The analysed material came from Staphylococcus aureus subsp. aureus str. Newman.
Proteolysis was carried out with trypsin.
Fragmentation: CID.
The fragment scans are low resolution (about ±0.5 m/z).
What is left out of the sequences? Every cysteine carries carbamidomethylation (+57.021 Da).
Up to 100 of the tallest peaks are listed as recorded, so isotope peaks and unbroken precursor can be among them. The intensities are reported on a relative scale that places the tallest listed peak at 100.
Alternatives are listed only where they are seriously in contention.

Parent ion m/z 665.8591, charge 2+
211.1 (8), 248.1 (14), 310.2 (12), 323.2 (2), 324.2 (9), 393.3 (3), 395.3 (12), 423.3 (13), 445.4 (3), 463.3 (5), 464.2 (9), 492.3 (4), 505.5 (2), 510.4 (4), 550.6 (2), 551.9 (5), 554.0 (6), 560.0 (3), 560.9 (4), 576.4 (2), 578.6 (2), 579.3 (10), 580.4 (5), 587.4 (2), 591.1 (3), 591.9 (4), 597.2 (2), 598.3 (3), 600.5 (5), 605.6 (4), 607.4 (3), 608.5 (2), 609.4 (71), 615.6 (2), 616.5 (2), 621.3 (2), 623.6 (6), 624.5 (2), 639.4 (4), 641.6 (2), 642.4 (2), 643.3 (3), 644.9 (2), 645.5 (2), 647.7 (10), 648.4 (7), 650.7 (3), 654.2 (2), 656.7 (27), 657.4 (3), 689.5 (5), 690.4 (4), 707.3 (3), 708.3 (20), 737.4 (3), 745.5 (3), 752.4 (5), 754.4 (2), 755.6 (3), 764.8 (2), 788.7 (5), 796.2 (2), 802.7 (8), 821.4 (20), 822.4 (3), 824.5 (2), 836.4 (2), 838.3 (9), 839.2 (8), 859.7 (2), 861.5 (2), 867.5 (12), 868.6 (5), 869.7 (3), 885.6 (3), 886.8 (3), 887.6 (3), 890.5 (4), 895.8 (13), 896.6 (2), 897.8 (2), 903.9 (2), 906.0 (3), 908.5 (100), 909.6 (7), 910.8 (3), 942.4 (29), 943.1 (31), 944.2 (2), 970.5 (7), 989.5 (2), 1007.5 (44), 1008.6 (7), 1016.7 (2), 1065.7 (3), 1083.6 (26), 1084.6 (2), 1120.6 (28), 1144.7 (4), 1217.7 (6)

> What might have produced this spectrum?
LPLVSLEDTDTK
Probability: 99%

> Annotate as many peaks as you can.
m/z 908.5: y8
m/z 609.4: y11^2
m/z 1007.5: y9
m/z 1120.6: y10
m/z 656.7: parent-18^2
m/z 1083.6: b10
m/z 708.3: y6
m/z 821.4: y7
m/z 248.1: y2
m/z 423.3: b4
m/z 867.5: b8
m/z 395.3: a4
m/z 579.3: y5
m/z 324.2: b3
m/z 464.2: y4
m/z 211.1: b2
m/z 1008.6: y9 M+1
m/z 909.6: y8 M+1
m/z 1217.7: y11
m/z 752.4: b7
m/z 868.6: b8 M+1
m/z 580.4: y5 M+1
m/z 492.3: b5-18
m/z 510.4: b5
m/z 822.4: y7 M+1
m/z 1084.6: b10 M+1
m/z 989.5: y9-18

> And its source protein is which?
4-hydroxy-tetrahydrodipicolinate synthase (dapA, A6QGU6), residues 269 to 280.

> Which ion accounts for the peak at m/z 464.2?
mz=464.2; ion=y4; description=the last 4 residues (TDTK), charge 1+

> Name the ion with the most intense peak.
m/z 908.5 is identified as y8, representing the last 8 residues (SLEDTDTK), charge 1+.